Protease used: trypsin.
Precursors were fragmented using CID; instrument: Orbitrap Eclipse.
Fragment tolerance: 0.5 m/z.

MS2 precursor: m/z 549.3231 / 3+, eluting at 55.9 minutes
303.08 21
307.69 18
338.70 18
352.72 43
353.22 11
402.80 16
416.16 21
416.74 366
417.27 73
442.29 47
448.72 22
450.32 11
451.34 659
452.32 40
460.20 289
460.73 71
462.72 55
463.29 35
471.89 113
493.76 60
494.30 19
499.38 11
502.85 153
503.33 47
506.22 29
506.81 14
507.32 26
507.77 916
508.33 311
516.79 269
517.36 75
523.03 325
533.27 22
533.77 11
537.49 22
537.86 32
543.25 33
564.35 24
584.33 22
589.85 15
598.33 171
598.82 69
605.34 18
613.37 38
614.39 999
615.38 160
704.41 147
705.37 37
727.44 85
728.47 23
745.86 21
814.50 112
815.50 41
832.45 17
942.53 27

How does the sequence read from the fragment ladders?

Charge 3+ and m/z 549.3231 put the neutral mass of the precursor at 1644.947 Da.

y fragments, read from the C-terminus, starting with one water and one proton (19.018):
y1 451.34: +432.32 = K(+304.21)
y2 614.39: +163.05 = Y
y3 727.44: +113.05 = L/I
y4 814.50: +87.06 = S
y5 942.53: +128.03 = Q
Last y ion to MH+: 703.42 = a gap, left open

b series read N-terminus first; origin at a proton (1.007):
b1 442.29: +441.28 = H with the terminal +304.21
b2 605.34: +163.05 = Y
b3 704.41: +99.07 = V
b4 832.45: +128.04 = Q

[+304.2071]-HYVQSIYK[+304.2071] matches; calculated mass 1644.948 Da. Telling L from I takes more than these masses.

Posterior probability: 99%
Assigned peaks: {"352.72": "b3++", "416.74": "b4++", "442.29": "b1+", "451.34": "y1+", "452.32": "y1+ 13C", "460.20": "b5++", "471.89": "y5++", "507.77": "b6-H2O++", "516.79": "b6++", "598.33": "b7++", "605.34": "b2+", "614.39": "y2+", "615.38": "y2+ 13C", "704.41": "b3+", "705.37": "b3+ 13C", "727.44": "y3+", "728.47": "y3+ 13C", "814.50": "y4+", "815.50": "y4+ 13C", "832.45": "b4+", "942.53": "y5+"}